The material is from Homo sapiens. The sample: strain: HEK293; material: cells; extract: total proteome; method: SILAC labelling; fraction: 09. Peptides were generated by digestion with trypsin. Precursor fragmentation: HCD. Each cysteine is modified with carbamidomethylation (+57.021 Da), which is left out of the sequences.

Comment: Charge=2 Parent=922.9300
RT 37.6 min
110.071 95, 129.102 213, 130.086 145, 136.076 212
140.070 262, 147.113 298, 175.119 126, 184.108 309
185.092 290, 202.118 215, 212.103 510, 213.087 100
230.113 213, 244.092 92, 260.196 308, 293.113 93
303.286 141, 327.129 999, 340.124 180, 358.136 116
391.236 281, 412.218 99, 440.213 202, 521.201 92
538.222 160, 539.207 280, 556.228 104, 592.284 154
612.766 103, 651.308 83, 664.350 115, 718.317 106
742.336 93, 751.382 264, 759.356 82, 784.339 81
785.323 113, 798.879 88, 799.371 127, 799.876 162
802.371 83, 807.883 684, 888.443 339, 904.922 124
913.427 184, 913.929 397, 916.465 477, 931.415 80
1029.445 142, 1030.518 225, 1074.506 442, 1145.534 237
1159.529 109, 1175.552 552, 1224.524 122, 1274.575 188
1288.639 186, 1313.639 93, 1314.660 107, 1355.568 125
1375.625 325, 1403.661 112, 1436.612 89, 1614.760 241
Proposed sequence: QTPNDLTGEHSCIMLK at M+1
How sure: 0.90
Competing matches: none
PTMs: only the fixed ones
Calculated mass: 1842.8604 Da
Explained intensity: 62%
Residues the ladder does not order: Q1-T2, G8-E9, C12-I13
Annotated peaks: 110.071 [H immonium], 129.102 [y1-H2O], 130.086 [y1-NH3], 147.113 [y1], 202.118 [a2], 212.103 [b2-H2O], 213.087 [b2-NH3], 230.113 [b2], 260.196 [y2], 327.129 [int(PND)], 391.236 [y3], 440.213 [int(PNDL)], 538.222 [b5-H2O], 539.207 [b5-NH3], 651.308 [b6-H2O], 664.350 [y5], 718.317 [b13-H2O++], 751.382 [y6], 759.356 [y13++], 798.879 [y14-H2O++], 799.371 [y14-NH3++], 799.876 [y14-NH3++ iso1], 807.883 [y14++], 888.443 [y7], 913.427 [precursor-H2O++], 913.929 [precursor-NH3++], 1074.506 [y9], 1175.552 [y10], 1288.639 [y11], 1403.661 [y12], 1436.612 [b13-NH3], 1614.760 [y14]